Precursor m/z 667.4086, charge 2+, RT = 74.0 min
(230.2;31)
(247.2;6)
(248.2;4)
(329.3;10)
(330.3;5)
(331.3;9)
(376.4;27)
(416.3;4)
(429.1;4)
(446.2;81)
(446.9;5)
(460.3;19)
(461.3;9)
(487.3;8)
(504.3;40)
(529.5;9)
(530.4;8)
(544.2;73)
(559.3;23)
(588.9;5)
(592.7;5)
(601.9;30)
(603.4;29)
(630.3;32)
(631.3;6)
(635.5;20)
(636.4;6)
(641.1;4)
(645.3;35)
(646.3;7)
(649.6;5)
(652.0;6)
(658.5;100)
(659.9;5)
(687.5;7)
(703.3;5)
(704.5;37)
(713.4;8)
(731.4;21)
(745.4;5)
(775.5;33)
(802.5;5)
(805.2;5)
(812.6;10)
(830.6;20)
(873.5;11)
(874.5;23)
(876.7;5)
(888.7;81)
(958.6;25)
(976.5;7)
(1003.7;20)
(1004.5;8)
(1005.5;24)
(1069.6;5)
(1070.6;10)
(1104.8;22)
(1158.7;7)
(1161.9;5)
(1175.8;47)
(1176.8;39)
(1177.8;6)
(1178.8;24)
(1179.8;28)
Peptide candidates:
#1 (tmt)-TDLATVQK(tmt) | 0.99
PTMs: a TMT 6/10/11-plex tag on the N-terminus and a TMT 6/10/11-plex tag on K8
Monoisotopic mass: 1332.8019 Da
Precursor error: +0.6 ppm
Bond coverage: 7 of 7
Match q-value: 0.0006
Species: Paratrimastix pyriformis
Residues whose order the peaks leave open: none
Peaks accounted for:
ion	m/z
b1	331.3
y1	376.4
b2	446.2
y2-NH3	487.3
y2	504.3
b3	559.3
y3	603.4
b4	630.3
b4 iso1	631.3
parent-H2O^2	658.5
y4-NH3	687.5
y4	704.5
b5-H2O	713.4
b5	731.4
y5	775.5
a6	802.5
b6	830.6
y6	888.7
b7	958.6
y7	1003.7
y7 iso1	1004.5

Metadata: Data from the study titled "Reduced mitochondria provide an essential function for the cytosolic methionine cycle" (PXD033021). This one is from Paratrimastix pyriformis. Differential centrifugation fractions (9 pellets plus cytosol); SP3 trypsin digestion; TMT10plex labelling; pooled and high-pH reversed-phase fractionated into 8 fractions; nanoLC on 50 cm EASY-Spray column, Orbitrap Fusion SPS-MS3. Sample conditions: material: cells; tmt channels: differential centrifugation subcellular fractions (LOPIT). The sample was digested using trypsin. These are CID spectra acquired on Orbitrap Fusion. Expect fragment mass errors of up to 0.5 m/z.